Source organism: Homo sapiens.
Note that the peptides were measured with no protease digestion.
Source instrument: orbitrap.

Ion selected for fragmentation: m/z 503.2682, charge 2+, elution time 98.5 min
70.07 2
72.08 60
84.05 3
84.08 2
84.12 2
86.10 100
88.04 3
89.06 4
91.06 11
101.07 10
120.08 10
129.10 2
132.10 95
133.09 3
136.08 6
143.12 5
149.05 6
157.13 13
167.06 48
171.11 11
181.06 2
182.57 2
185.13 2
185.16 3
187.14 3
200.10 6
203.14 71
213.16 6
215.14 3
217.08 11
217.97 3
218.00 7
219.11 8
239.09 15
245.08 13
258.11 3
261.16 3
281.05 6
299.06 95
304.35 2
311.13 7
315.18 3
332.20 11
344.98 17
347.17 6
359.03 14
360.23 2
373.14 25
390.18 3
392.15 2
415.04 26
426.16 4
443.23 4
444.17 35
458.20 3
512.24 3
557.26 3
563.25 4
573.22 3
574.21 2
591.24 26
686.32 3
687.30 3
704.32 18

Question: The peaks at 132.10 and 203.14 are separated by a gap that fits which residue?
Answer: Difference 71.04, in line with alanine (A) (residue mass 71.04).

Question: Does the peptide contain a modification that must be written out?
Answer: No reportable modification.

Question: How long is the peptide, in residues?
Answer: 9 residues.

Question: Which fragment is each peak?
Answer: 132.10 -> y1; 203.14 -> y2; 245.08 -> b2; 373.14 -> b3; 444.17 -> b4; 591.24 -> b5; 704.32 -> b6; 185.13 -> y2-H2O; 426.16 -> b4-H2O; 574.21 -> b5-NH3; 686.32 -> b6-H2O; 687.30 -> b6-NH3; 88.04 -> a1; 217.08 -> a2; 563.25 -> a5; 143.12 -> internal VA-CO; 171.11 -> internal VA; 185.16 -> internal LV-CO; 200.10 -> internal QA; 213.16 -> internal LV; 219.11 -> internal AF; 258.11 -> internal EQ; 261.16 -> internal FL; 332.20 -> internal AFL; 347.17 -> internal QAF; 360.23 -> internal FLV; 72.08 -> immonium V; 84.05 -> immonium E-H2O; 86.10 -> immonium L/I; 101.07 -> immonium Q; 120.08 -> immonium F

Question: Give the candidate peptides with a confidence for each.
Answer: DEQAFLVAL
How sure: near certain, 99%

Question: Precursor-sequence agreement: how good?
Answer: Calculated m/z: 503.2662; error: +4.0 ppm.